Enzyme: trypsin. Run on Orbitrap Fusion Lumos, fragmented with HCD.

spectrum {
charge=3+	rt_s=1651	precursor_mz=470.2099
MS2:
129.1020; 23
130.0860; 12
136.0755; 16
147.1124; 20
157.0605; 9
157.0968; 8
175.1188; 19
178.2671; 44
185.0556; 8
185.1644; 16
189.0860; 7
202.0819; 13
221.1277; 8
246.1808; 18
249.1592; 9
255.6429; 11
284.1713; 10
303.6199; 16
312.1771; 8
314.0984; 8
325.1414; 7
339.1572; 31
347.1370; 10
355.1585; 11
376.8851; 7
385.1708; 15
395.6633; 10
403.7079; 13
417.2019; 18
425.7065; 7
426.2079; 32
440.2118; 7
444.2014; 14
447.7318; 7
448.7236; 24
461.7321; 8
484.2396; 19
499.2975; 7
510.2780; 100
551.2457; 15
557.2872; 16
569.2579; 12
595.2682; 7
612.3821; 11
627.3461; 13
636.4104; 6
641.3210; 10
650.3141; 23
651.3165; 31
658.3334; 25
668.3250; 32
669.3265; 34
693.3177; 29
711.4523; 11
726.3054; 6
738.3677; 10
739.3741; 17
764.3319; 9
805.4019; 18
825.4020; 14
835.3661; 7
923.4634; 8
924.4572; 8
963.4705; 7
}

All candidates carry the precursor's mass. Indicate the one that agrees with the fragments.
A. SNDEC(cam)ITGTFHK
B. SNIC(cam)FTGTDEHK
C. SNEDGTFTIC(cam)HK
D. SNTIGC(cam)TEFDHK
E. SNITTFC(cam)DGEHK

C, which is SNEDGTFTIC(cam)HK.

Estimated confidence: firm
Fragment matches: 129.1020 y1-H2O; 130.0860 y1-NH3; 147.1124 y1; 185.0556 b2-NH3; 202.0819 b2; 284.1713 y2; 314.0984 b3-NH3; 444.2014 y3; 557.2872 y4; 595.2682 y10-H2O 2+; 658.3334 y5; 805.4019 y6; 963.4705 y8
Likely also present: VPSEAPSPMPTHR, 3+, precursor 469.23. Ions: 175.1188 y1; 312.1771 y2; 484.2396 b5; 510.2780 y4; 641.3210 y5; 668.3250 b7; 738.3677 y6; 825.4020 y7